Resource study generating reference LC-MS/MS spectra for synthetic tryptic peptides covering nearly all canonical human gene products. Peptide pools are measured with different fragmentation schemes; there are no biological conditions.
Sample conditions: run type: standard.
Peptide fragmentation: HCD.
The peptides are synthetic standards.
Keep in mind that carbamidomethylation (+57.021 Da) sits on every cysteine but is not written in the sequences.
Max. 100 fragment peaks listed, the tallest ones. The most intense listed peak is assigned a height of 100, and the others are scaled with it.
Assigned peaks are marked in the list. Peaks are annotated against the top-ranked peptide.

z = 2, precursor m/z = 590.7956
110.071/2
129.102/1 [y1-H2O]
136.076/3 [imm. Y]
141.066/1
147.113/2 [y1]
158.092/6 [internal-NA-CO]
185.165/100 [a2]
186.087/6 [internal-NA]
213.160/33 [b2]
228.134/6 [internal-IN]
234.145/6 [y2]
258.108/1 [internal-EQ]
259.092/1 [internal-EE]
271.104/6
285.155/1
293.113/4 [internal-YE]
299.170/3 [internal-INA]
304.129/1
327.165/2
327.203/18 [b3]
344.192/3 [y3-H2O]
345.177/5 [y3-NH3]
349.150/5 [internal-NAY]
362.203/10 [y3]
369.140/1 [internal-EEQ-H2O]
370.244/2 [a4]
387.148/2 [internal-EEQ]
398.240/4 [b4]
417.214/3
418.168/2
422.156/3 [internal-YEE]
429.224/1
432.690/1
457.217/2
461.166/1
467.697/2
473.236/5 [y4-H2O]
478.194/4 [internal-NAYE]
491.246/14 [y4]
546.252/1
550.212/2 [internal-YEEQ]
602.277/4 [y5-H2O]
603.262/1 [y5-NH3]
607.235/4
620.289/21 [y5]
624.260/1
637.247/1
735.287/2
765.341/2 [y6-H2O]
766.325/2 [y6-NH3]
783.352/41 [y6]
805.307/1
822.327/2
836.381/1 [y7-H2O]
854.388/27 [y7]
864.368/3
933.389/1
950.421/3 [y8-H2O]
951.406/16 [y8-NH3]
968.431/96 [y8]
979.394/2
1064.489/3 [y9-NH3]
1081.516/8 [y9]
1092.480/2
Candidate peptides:
#1 VINAYEEQSK (near certain)
PTMs: none
Molecular formula: C51H81N13O19
Bonds covered: 9 of 9
Neutral mass: 1179.577 Da